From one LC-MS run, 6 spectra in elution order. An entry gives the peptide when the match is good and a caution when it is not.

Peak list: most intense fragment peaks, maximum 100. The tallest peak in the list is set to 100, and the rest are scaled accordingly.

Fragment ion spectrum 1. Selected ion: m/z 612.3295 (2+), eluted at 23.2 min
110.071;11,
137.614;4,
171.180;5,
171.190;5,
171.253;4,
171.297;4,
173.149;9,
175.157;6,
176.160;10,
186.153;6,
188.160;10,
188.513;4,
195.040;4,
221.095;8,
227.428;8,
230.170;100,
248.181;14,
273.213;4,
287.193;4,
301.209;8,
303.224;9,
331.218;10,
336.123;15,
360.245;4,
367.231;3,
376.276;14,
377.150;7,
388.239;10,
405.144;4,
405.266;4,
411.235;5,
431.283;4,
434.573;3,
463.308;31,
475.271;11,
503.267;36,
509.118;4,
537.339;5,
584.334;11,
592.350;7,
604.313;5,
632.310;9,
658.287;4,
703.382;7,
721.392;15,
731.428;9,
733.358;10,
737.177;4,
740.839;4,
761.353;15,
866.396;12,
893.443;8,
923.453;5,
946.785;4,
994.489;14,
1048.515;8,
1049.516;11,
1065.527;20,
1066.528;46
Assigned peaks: tag ion = 230.170 | a1 = 303.224 | b1 = 331.218 | a2 = 360.245 | y1 = 376.276 | b2 = 388.239 | y2 = 463.308 | a3 = 475.271 | b3 = 503.267 | y3 = 592.350 | a4 = 604.313 | b4 = 632.310 | y4-H2O = 703.382 | y4 = 721.392 | a5 = 733.358 | b5 = 761.353 | y6 = 893.443
Sequence: [TMT6plex]-TGDEESK[TMT6plex]
Estimated probability: 0.99

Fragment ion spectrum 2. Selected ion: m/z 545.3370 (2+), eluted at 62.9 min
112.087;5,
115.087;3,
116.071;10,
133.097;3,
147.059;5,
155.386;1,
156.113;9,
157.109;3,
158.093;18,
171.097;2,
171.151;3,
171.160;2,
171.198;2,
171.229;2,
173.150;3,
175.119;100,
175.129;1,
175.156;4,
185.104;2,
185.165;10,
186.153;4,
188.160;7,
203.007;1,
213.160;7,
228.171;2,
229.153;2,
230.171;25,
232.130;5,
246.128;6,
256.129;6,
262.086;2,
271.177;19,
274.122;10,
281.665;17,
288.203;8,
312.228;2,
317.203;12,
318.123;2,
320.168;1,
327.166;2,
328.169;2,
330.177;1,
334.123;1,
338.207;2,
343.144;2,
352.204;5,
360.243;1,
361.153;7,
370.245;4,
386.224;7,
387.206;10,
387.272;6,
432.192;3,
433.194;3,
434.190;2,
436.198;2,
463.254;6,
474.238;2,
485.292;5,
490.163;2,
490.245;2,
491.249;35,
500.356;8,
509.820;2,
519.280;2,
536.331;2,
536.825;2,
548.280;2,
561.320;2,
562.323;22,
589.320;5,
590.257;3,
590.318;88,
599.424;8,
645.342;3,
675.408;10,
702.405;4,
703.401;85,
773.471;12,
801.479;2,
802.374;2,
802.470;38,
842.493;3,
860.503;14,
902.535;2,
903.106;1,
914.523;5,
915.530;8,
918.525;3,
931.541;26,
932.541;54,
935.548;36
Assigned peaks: immonium R-NH3 = 112.087 | y1-H2O = 157.109 | y1-NH3 = 158.093 | y1 = 175.119 | internal VI-CO = 185.165 | internal VI = 213.160 | tag ion = 230.171 | internal C[+71.0371]V-CO = 246.128 | y2-NH3 = 271.177 | internal C[+71.0371]V = 274.122 | y2 = 288.203 | internal VIV = 312.228 | b1 = 317.203 | y3-NH3 = 370.245 | internal C[+71.0371]VI = 387.206 | y3 = 387.272 | a2 = 463.254 | b2 = 491.249 | y4 = 500.356 | precursor-H2O++ = 536.331 | precursor-NH3++ = 536.825 | a3 = 562.323 | b3 = 590.318 | y5 = 599.424 | a4 = 675.408 | b4 = 703.401 | y6 = 773.471 | b5 = 802.470
Sequence: [+229.1629]-SC[+71.0371]VIVLR
Estimated probability: 0.50
Other possibilities: [+229.1629]-SC[+71.0371]VIVIR [0.35]

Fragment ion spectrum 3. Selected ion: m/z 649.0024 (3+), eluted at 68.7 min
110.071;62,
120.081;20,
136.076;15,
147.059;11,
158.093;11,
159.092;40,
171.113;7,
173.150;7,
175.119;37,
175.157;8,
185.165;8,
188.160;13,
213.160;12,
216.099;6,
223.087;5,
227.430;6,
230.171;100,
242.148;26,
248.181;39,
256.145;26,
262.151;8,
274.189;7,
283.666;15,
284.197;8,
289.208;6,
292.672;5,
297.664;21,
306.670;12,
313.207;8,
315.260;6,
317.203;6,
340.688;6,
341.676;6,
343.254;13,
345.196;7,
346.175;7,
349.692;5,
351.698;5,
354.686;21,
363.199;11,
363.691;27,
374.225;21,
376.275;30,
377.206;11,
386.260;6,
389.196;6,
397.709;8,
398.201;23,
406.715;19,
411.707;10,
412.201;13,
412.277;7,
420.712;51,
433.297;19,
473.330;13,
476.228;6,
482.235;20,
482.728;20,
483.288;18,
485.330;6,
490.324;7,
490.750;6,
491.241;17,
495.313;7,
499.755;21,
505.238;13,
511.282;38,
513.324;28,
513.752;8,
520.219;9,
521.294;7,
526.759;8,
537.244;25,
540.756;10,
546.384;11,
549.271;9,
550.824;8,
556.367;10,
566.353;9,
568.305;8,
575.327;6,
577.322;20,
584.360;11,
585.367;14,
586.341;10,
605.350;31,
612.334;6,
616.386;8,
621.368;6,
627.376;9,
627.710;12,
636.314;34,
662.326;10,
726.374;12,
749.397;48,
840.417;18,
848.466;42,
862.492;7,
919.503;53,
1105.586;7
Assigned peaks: immonium H = 110.071 | y1-NH3 = 158.093 | immonium W = 159.092 | internal AV = 171.113 | y1 = 175.119 | internal VL-CO = 185.165 | internal VL = 213.160 | internal TN = 216.099 | tag ion = 230.171 | b3++ = 256.145 | y2 = 262.151 | internal AVL = 284.197 | a1 = 289.208 | b4-H2O++ = 297.664 | b4++ = 306.670 | b1 = 317.203 | y3-NH3 = 346.175 | b5-H2O++ = 354.686 | y3 = 363.199 | b5++ = 363.691 | b2 = 374.225 | b6-H2O++ = 411.707 | b6-NH3++ = 412.201 | b6++ = 420.712 | a3 = 483.288 | b7-NH3++ = 505.238 | b3 = 511.282 | b7++ = 513.752 | y4-NH3 = 520.219 | y4 = 537.244 | b8-NH3++ = 540.756 | b8++ = 549.271 | b4 = 612.334 | y5 = 636.314 | b5 = 726.374 | y6 = 749.397 | b6 = 840.417 | y7 = 848.466 | y8 = 919.503 | y9 = 1105.586
Sequence: [+229.1629]-SGHTNNWAVLVC[+71.0371]TSR
Estimated probability: 0.90

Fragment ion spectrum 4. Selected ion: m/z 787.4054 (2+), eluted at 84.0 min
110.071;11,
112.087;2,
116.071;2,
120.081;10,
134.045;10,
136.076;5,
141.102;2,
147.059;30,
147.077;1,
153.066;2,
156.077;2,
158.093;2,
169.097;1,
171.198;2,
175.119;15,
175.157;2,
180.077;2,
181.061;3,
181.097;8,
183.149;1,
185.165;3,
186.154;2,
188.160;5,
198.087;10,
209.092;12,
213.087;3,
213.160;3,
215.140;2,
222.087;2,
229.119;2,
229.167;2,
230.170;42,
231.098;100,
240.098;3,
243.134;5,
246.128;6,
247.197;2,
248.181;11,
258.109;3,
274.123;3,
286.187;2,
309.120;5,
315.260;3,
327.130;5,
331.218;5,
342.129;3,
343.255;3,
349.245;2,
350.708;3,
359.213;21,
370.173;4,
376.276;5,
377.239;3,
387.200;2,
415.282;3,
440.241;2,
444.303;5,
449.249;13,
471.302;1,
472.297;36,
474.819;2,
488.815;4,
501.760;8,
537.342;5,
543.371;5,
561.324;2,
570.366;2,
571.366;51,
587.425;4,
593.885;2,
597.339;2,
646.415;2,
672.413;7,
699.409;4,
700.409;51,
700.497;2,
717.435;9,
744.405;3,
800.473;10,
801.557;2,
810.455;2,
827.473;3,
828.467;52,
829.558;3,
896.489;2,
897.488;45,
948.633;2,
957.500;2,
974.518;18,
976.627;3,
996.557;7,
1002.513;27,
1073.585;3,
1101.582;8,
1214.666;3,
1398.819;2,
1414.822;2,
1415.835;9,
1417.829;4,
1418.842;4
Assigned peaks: y1 = 134.045 | internal IV-CO = 185.165 | y2-H2O = 213.087 | internal IV = 213.160 | internal LE-CO = 215.140 | internal VE = 229.119 | tag ion = 230.170 | y2 = 231.098 | internal EQ-H2O = 240.098 | internal LE = 243.134 | internal C[+71.0371]V-CO = 246.128 | internal EQ = 258.109 | internal C[+71.0371]V = 274.123 | a1 = 331.218 | y3-H2O = 342.129 | b1 = 359.213 | a2 = 444.303 | b2 = 472.297 | a3 = 543.371 | b3 = 571.366 | a4 = 672.413 | b4 = 700.409 | a5 = 800.473 | b5-H2O = 810.455 | b5 = 828.467 | a6 = 974.518 | b6 = 1002.513 | a7 = 1073.585 | b7 = 1101.582 | b8 = 1214.666
Sequence: [+229.1629]-EIVEQC[+71.0371]VLEPD
Estimated probability: 0.90

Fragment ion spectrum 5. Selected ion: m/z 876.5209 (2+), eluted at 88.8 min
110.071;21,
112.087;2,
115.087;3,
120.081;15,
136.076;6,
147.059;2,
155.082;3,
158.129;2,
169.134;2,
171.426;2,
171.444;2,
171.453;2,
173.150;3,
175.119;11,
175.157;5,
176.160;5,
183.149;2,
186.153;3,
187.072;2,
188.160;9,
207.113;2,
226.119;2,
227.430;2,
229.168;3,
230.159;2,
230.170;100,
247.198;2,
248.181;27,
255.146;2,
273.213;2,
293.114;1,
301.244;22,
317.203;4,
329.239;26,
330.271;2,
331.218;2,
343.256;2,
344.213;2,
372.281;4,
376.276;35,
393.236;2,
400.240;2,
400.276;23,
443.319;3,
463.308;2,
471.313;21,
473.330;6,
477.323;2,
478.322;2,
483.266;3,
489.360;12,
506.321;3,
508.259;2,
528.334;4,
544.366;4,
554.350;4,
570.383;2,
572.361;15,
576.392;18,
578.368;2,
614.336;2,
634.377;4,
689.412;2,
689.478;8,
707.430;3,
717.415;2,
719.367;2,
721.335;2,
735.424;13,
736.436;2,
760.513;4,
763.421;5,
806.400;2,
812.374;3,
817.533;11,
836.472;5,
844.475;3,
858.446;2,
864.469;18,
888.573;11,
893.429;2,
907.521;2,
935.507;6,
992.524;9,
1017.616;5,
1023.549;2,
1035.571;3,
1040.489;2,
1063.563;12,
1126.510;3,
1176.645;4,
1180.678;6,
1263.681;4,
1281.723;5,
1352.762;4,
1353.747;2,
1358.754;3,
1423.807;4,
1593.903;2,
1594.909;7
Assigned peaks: immonium Y = 136.076 | tag ion = 230.170 | internal YE = 293.114 | a1 = 301.244 | b1 = 329.239 | a2 = 372.281 | y1 = 376.276 | b2 = 400.276 | a3 = 443.319 | b3 = 471.313 | y2 = 489.360 | a4 = 544.366 | b4-H2O = 554.350 | b4 = 572.361 | y3 = 576.392 | y4 = 689.478 | a5 = 707.430 | b5-H2O = 717.415 | b5 = 735.424 | y5 = 760.513 | y6 = 817.533 | a6 = 836.472 | b6 = 864.469 | y7 = 888.573 | b7 = 935.507 | b8 = 992.524 | y8 = 1017.616 | a9 = 1035.571 | b9 = 1063.563 | b10 = 1176.645 | y9 = 1180.678 | b11 = 1263.681 | y10 = 1281.723 | y11 = 1352.762 | b12-H2O = 1358.754 | y12 = 1423.807
Sequence: [TMT6plex]-VAATYEAGALSLK[TMT6plex]
Estimated probability: 0.99

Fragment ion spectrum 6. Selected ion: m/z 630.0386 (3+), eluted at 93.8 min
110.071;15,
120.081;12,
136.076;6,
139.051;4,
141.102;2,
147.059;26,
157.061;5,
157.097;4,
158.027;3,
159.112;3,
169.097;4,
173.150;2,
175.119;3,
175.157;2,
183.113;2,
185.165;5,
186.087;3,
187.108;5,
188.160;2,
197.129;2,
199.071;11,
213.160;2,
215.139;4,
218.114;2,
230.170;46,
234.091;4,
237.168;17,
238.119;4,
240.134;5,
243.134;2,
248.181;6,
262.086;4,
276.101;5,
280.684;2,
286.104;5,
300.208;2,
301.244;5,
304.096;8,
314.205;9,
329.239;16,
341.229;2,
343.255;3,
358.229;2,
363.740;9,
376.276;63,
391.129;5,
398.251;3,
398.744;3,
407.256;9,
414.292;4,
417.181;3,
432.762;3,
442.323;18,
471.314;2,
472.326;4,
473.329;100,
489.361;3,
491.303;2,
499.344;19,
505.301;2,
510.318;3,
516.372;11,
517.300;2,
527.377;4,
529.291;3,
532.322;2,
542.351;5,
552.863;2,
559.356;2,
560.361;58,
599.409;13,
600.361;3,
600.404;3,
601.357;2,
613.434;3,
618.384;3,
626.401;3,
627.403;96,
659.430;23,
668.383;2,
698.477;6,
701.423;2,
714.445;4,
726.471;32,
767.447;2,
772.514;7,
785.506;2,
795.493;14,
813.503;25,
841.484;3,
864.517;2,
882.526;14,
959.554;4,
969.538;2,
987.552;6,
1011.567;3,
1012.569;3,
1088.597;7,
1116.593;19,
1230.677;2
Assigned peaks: internal VS-CO = 159.112 | internal VS-H2O = 169.097 | internal LV-CO = 185.165 | internal GQ = 186.087 | internal VS = 187.108 | internal LV = 213.160 | internal EL-CO = 215.139 | tag ion = 230.170 | internal SC[+71.0371]-CO = 234.091 | y2++ = 237.168 | internal EL = 243.134 | internal SC[+71.0371] = 262.086 | internal C[+71.0371]E-CO = 276.101 | y3++ = 280.684 | a1 = 301.244 | internal C[+71.0371]E = 304.096 | b1 = 329.239 | y1 = 376.276 | internal SC[+71.0371]E = 391.129 | internal C[+71.0371]EL = 417.181 | b2 = 442.323 | y2 = 473.329 | b3 = 499.344 | y3-H2O = 542.351 | y3 = 560.361 | a4 = 599.409 | b4 = 627.403 | y4 = 659.430 | a5 = 698.477 | b5 = 726.471 | y5 = 772.514 | a6 = 785.506 | b6-H2O = 795.493 | b6 = 813.503 | a7 = 959.554 | b7-H2O = 969.538 | b7 = 987.552 | a8 = 1088.597 | b8 = 1116.593
Sequence: [+229.1629]-VLGQVSC[+71.0371]ELVSPK[+229.1629]
Estimated probability: 0.90

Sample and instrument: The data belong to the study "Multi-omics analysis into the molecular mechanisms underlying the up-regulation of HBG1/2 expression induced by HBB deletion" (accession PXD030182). In terms of species, the sample is from Homo sapiens. FASP trypsin digestion, 6-plex TMT labelling, HPLC peptide fractionation, TiO2 phosphopeptide enrichment; nano-LC (EASY-nLC 1000) C18 gradient with formic acid/acetonitrile, Orbitrap Exploris 480, DDA top-15 HCD. Experimental condition: strain: HUDEP2; material: cells; mixed conditions: wild type and HBB knockout. enzyme=trypsin. MS/MS fragmentation: HCD.